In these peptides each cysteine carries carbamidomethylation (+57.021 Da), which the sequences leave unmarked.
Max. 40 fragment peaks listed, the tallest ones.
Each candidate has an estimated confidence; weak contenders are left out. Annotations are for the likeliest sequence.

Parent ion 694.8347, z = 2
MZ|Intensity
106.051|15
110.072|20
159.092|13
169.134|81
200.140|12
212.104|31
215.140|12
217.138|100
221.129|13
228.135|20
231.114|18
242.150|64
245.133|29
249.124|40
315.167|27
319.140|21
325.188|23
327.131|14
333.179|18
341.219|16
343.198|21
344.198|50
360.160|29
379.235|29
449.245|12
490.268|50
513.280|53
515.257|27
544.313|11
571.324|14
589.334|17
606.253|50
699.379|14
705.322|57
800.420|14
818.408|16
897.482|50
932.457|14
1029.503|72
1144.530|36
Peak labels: 110.072 [immonium H], 217.138 [a2], 245.133 [b2], 319.140 [y2], 325.188 [internal PNI], 327.131 [internal DPN], 360.160 [b3], 515.257 [y9^2], 606.253 [y5], 705.322 [y6], 818.408 [y7], 932.457 [y8], 1029.503 [y9], 1144.530 [y10]
Possible peptides:
1. IMDPNIVGTEHY: high, 99%
Modifications: none; Calculated monoisotopic mass: 1387.6442 Da; Precursor error: +7.7 ppm; Bond coverage: 7 of 11; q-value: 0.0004; Protein: ATP synthase subunit beta (NEMVEDRAFT_v1g230667, A7SPP0); Position in protein: 295-306; Protein's organism: Nematostella vectensis; Cleavage: one end was not made by the enzyme

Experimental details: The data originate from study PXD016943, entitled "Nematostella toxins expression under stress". Species: Nematostella vectensis. Sample details: material: whole polyps (3 females pooled); strain: North Carolina population; treatment: control (20 °C, normal conditions). The proteins underwent trypsin digestion. Spectra from Q Exactive, fragmentation method HCD.